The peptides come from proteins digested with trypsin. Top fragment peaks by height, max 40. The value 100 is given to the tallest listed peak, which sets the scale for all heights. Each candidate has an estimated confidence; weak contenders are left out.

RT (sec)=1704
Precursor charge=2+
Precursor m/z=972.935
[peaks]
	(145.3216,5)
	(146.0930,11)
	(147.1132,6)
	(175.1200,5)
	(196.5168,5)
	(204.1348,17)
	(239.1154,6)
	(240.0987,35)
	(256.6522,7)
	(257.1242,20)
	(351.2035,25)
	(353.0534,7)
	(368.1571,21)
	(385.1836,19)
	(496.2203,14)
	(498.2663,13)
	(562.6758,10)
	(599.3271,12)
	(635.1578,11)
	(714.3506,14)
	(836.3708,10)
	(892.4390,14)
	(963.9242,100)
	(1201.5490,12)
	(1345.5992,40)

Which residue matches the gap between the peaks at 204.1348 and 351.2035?
They sit 147.0687 apart, and that matches phenylalanine (F) (residue mass 147.0684).

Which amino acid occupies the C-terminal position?
K, that is, lysine.

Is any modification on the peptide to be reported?
No, none.

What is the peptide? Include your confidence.
QQQQSGSTEEQDTFFGK
Confidence: 99%

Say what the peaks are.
{"147.1132": "y1", "204.1348": "y2", "351.2035": "y3", "498.2663": "y4", "599.3271": "y5", "714.3506": "y6", "1201.5490": "y10", "1345.5992": "y12", "257.1242": "b2", "385.1836": "b3", "836.3708": "y15-NH3^2", "239.1154": "b2-H2O", "240.0987": "b2-NH3", "368.1571": "b3-NH3", "496.2203": "b4-NH3", "963.9242": "p-H2O^2"}

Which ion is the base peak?
m/z 963.9242 is identified as p-H2O^2, representing the whole peptide after loss of water.

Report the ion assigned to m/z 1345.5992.
m/z 1345.5992 is due to y12, that is, the last 12 residues (GSTEEQDTFFGK), charge 1+.

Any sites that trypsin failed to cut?
None.

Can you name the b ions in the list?
b2 and b3.